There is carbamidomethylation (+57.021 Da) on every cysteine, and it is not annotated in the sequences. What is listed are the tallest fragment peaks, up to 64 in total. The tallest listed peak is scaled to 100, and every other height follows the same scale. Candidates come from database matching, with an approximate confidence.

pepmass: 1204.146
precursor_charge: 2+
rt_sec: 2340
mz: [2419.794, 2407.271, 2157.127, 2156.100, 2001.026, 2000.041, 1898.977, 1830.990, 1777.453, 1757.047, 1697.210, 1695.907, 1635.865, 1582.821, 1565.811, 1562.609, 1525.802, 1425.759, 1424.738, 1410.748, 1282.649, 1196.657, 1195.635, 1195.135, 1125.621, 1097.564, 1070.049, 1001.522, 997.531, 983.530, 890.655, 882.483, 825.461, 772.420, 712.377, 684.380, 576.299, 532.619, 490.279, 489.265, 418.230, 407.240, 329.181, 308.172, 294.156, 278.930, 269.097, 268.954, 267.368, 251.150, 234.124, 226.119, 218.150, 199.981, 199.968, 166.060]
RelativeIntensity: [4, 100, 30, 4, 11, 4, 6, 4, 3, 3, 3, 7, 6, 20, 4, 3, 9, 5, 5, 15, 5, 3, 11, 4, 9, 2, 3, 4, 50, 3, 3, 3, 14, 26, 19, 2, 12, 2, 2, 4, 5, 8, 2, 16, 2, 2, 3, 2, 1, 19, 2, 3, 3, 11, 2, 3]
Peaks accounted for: 218.15 y2 +AK; 418.23 y4 +AE; 489.27 y5 +A; 576.30 y6 +S; 772.42 y8 +PV; 997.53 y10 +PQ; 1125.62 y11 +K; 1196.66 y12 +A; 1424.74 y15 +GGN; 1525.80 y16 +T; 1582.82 y17 +G; 1695.91 y18 +L; 2001.03 y21 +TGF; 2157.13 y23 +GV; 251.15 b2 +IH; 308.17 b3 +G; 407.24 b4 +V; 712.38 b7 +TGF; 825.46 b8 +L; 882.48 b9 +G; 983.53 b10 +T; 1097.56 b12 +GG; 1282.65 b14 +NA; 1410.75 b15 +K; 1635.87 b17 +PQ; 329.18 y3-18; 490.28 b5-18; 684.38 a7; 1195.14 p-18^2; 1195.64 p-17^2; 2407.27 p; 226.12 internal PQ; 294.16 internal HGV
Suggested sequence: IHGVTGFLGTGGNAKPQPVSAAEAK
Confidence: 0.99
PTMs: none | Molecular formula: C106H171N31O33 | Calculated monoisotopic mass: 2406.2656 Da | Explained intensity: 84% | Cleavages seen: 16 of 24 | Source protein: Transcription termination/antitermination protein NusG (nusG, A0A0B7GX15) | Precursor neutral mass: 2406.277 Da

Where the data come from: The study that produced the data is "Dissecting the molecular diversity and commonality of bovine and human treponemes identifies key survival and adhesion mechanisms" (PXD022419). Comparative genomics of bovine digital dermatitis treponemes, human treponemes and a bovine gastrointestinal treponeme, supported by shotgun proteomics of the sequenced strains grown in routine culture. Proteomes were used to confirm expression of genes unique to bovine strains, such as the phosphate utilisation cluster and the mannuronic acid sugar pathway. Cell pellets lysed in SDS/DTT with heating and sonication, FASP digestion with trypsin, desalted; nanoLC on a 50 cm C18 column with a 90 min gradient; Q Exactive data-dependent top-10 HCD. Recorded for this sample: organism: Treponema phagedenis; material: cell pellet. Enzyme: trypsin. The instrument was Q Exactive.